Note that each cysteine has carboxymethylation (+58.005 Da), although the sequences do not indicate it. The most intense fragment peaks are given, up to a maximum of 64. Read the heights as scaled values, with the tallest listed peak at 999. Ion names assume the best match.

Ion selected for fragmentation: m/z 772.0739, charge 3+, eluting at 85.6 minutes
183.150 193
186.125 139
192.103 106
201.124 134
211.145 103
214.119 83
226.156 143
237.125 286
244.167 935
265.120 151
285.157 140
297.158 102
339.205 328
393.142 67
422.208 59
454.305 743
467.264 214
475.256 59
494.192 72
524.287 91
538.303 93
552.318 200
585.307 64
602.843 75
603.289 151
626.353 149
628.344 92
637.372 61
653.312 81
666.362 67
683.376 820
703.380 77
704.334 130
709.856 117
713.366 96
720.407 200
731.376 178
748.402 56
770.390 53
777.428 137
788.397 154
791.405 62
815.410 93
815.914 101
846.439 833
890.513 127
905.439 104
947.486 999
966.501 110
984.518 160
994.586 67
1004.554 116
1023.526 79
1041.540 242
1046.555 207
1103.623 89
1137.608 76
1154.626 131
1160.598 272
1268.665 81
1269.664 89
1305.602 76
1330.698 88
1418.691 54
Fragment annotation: {"183.150": "internal PL-CO", "186.125": "internal NV-CO", "201.124": "internal VT", "211.145": "internal PL", "214.119": "internal NV", "226.156": "y2-H2O", "237.125": "a2", "244.167": "y2", "265.120": "b2", "285.157": "internal GIN", "339.205": "internal PLQ", "393.142": "internal YGGD", "454.305": "y4", "467.264": "internal PLQQ", "475.256": "b4", "524.287": "internal PLQQG", "585.307": "b5-H2O", "626.353": "y6", "628.344": "y12-H2O 2+", "683.376": "y7", "703.380": "a6", "713.366": "b6-H2O", "731.376": "b6", "770.390": "b7-H2O", "788.397": "b7", "846.439": "y8", "947.486": "y9", "966.501": "b9-H2O", "984.518": "b9", "1023.526": "b10-H2O", "1041.540": "b10", "1046.555": "y10", "1137.608": "b11-NH3", "1154.626": "b11", "1160.598": "y11", "1268.665": "b12", "1269.664": "b12 isotope", "1330.698": "y13"}
Rank 1: YTPLQQGPVGINVTYGGDPIPK
Match confidence: 99%
Formula: C106H164N26O32
Calculated mass: 2313.2005 Da
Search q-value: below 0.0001
Residues whose order the peaks leave open: Y1-T2, P3-L4, P8-V9, G17-D18, P19-I20, P21-K22

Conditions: The sample was sourced from Sus scrofa. Sample conditions: material: vocal fold; treatment: decellularized. Digestion of the proteins employed trypsin. The instrument in this experiment was Orbitrap Fusion.